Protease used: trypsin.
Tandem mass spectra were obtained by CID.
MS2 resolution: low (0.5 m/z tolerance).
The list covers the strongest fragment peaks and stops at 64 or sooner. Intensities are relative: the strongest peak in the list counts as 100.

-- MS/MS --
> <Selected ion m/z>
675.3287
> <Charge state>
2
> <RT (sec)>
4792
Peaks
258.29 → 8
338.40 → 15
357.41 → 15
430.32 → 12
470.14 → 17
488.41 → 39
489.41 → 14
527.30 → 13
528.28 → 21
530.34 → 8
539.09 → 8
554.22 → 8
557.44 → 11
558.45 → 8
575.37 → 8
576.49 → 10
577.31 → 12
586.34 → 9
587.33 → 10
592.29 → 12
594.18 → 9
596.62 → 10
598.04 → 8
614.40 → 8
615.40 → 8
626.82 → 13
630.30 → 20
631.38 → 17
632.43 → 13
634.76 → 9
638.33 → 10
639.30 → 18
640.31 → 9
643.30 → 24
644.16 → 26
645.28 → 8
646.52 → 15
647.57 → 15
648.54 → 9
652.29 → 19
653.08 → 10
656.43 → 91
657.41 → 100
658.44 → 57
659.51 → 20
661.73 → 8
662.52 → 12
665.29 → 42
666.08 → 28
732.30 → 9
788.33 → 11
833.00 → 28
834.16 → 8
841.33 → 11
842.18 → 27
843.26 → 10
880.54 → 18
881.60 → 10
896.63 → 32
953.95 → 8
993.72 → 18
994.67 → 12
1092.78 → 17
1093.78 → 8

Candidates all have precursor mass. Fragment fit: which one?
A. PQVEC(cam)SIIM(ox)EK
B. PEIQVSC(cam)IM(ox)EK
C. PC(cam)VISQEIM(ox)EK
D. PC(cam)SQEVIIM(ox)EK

C - PC(cam)VISQEIM(ox)EK. b and y ions that find a matching peak: 3 for A, 1 for B, 9 for C and 3 for D.

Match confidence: 0.99
Fragment annotation:
ion	m/z
b2	258.29
b3	357.41
y8-H2O(2+)	488.41
b5	557.44
y5	665.29
y7	880.54
y7 M+1	881.60
y8	993.72
y8 M+1	994.67
y9	1092.78
y9 M+1	1093.78